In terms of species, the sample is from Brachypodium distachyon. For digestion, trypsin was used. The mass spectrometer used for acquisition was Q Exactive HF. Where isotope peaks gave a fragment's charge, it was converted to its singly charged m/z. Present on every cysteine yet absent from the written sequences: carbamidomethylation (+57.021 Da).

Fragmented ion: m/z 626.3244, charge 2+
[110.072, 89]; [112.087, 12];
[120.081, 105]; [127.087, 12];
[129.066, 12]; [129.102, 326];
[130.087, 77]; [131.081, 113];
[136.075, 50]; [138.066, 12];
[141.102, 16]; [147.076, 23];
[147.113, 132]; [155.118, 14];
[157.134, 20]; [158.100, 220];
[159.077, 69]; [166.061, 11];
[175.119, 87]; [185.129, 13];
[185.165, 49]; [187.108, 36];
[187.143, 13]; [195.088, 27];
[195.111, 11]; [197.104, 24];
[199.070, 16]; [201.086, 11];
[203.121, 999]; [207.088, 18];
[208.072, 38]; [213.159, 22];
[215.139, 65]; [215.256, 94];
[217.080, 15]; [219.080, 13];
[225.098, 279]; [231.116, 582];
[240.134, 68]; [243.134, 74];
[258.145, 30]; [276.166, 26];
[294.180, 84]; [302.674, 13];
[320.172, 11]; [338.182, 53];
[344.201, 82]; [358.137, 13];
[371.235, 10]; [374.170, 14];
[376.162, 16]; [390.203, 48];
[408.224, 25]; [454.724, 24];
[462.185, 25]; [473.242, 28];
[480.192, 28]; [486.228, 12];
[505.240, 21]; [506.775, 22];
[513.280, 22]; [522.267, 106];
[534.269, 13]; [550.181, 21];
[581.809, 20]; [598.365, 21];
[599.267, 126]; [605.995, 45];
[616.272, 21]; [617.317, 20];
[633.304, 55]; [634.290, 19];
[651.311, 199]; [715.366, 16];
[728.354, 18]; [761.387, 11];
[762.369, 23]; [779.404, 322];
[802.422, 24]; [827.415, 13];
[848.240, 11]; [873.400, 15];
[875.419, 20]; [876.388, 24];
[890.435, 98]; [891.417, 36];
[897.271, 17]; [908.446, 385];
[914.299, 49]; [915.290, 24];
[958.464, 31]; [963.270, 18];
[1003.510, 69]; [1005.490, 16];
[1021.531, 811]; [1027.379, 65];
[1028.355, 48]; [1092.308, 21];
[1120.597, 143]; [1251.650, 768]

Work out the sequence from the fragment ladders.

Neutral precursor mass: 1250.634 Da, from m/z 626.3244 at charge 2+.

y ions, from the C-terminus, starting at water plus a proton (19.018):
y1 147.113: +128.095 = K
y2 294.180: +147.067 = F
y3 408.224: +114.044 = N
y4 522.267: +114.043 = N
y5 651.311: +129.044 = E
y6 779.404: +128.093 = K
y7 908.446: +129.042 = E
y8 1021.531: +113.085 = L/I
y9 1120.597: +99.066 = V
Delta mass, final y ion to intact peptide (MH+): 131.04 = M

Start at 1.007 (a proton) and follow the b series from the N-terminus:
b2 231.116: +230.109 = a gap, perhaps E + T, or M + V
b3 344.201: +113.085 = L/I
b4 473.242: +129.041 = E
b 958.464: +485.222 = a gap, left open
Delta (MH+ - H2O - last b): 275.17 = a gap, perhaps F + K

MVIEKENNFK is the matched peptide, and its calculated mass is 1250.633 Da. Note that the steps do not separate L from I.

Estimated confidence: firm, 99%
Annotated peaks:
120.08	F immonium
129.10	y1-18
130.09	y1-17
147.11	y1
185.17	VI-28 internal
203.12	a2
213.16	VI internal
215.14	IE-28 internal
231.12	b2
240.13	EK-18 internal
243.13	IE internal
258.15	EK internal
294.18	y2
344.20	b3
358.14	ENN internal
376.16	NNF internal
390.20	y6^2+
408.22	y3
454.72	y7^2+
473.24	b4
486.23	KENN internal
505.24	y4-17
522.27	y4
617.32	p-18^2+
633.30	y5-18
651.31	y5
761.39	y6-18
779.40	y6
890.44	y7-18
891.42	y7-17
908.45	y7
958.46	b8
1021.53	y8
1120.60	y9